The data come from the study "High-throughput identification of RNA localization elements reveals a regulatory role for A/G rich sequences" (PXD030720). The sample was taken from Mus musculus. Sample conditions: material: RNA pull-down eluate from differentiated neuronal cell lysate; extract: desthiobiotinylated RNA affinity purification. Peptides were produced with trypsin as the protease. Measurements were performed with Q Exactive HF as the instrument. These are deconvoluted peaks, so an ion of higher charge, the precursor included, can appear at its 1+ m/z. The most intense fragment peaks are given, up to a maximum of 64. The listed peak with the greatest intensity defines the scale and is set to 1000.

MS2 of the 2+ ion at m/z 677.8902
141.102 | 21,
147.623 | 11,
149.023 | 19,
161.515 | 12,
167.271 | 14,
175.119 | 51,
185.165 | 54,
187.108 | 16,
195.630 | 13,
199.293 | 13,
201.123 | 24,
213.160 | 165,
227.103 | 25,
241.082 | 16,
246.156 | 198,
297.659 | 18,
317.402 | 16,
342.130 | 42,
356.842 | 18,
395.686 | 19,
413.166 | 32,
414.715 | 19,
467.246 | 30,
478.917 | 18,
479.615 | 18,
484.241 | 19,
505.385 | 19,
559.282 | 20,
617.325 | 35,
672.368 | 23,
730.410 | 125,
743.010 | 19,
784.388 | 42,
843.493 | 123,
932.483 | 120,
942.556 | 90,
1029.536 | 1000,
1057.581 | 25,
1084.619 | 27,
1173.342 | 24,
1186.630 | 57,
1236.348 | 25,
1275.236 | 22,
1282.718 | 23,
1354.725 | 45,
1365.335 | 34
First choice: LVLPPYLTPDAR
Est. probability: 0.99
Mods: none; Molecular formula: C64H103N15O17; Theoretical neutral mass: 1353.7656 Da; Precursor error: +0.2 ppm; Explained intensity: 58%; Protein match: Ribosomal protein S6 kinase beta-2 (Rps6kb2, Q9Z1M4); Species: Mus musculus; Neutral mass: 1353.766 Da; Stretches of unproven order: L1-V2, P5-Y6, T8-D10
Annotated peaks:
| m/z | ion |
|---|---|
| 175.119 | y(1) |
| 246.156 | y(2) |
| 559.282 | y(5) |
| 672.368 | y(6) |
| 932.483 | y(8) |
| 1029.536 | y(9) |
| 213.160 | b(2) |
| 185.165 | a(2) |